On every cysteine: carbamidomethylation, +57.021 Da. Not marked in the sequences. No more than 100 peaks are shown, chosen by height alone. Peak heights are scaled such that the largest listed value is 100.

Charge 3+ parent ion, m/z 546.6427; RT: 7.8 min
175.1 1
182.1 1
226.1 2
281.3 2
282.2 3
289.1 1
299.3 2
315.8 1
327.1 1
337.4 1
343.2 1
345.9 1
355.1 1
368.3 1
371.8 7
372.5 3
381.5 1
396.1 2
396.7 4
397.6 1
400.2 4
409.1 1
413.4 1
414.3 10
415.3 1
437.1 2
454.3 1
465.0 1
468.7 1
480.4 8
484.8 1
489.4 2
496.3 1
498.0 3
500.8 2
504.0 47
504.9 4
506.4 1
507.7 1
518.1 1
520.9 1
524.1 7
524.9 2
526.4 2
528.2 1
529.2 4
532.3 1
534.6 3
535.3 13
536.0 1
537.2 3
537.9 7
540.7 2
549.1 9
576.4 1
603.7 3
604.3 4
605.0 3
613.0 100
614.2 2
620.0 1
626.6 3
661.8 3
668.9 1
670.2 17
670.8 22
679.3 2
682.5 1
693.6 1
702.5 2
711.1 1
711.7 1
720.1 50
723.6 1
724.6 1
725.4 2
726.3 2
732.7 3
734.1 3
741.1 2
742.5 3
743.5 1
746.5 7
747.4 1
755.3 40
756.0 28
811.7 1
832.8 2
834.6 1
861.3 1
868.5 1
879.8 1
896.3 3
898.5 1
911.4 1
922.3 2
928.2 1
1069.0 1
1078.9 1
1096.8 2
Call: KAVDKPAGEVSRPQR (0.99)
PTMs: none
Precursor mass error: +3.3 ppm
Bonds covered: 8 of 14
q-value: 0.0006
Measured neutral mass: 1636.906 Da
Residues the ladder does not order: P6-E9, V10-R12, P13-Q14
Labelled peaks:
* 400.2 = y3
* 742.5 = y6
* 371.8 = y6^2
* 549.1 = y10^2
* 613.0 = y11^2
* 670.8 = y12^2
* 720.1 = y13^2
* 480.4 = y13^3
* 755.3 = y14^2
* 504.0 = y14^3
* 299.3 = b3
* 414.3 = b4
* 896.3 = b9
* 732.7 = b14^2
* 725.4 = y6-NH3
* 746.5 = y14-H2O^2
* 282.2 = b3-NH3
* 415.3 = b4 isotope
* 743.5 = y6 isotope

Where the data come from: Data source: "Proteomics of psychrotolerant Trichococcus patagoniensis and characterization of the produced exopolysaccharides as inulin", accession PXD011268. The sample under study is from Trichococcus patagoniensis. Conditions of this sample: strain: DSM 18806T; material: cells; treatment: growth at 30 °C; extract: French press lysate, in-gel tryptic digest; fraction: gel slice d. The digest was prepared with trypsin. Mass spectrometer: LTQ Orbitrap. Fragmentation method: CID. Fragments were measured at unit resolution, so match them within 0.5 m/z.